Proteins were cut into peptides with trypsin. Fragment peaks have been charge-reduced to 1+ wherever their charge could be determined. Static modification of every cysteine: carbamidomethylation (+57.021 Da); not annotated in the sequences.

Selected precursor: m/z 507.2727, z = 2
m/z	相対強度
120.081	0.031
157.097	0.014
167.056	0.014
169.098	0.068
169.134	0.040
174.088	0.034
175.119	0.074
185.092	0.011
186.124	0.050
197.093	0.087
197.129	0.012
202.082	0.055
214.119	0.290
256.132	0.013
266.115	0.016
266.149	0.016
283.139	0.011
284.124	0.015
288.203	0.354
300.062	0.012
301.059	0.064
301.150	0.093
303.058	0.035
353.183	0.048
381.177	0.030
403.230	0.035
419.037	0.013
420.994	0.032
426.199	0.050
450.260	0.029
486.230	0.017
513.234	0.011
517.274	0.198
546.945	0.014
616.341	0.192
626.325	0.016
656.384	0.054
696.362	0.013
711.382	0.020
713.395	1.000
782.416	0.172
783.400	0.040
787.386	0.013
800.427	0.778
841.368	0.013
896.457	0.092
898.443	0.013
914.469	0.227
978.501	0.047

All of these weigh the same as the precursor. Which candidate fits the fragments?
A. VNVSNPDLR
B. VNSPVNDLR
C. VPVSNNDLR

B, VNSPVNDLR. Count of matched b and y ions: 6 for A, 10 for B and 6 for C.

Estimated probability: 99%
Peak identities: y1 = 175.119, y2 = 288.203, y3 = 403.230, y4 = 517.274, y5 = 616.341, y6 = 713.395, y7 = 800.427, y8 = 914.469, b2 = 214.119, b3 = 301.150, y6-17 = 696.362, y7-18 = 782.416, y7-17 = 783.400, y8-18 = 896.457, b2-17 = 197.093, b3-18 = 283.139, b3-17 = 284.124, b4-17 = 381.177, a2 = 186.124, internal-SP-28 = 157.097, internal-PV-28 = 169.134, internal-NS-28 = 174.088, internal-SP = 185.092, internal-PV = 197.129, internal-NS = 202.082, internal-PVND = 426.199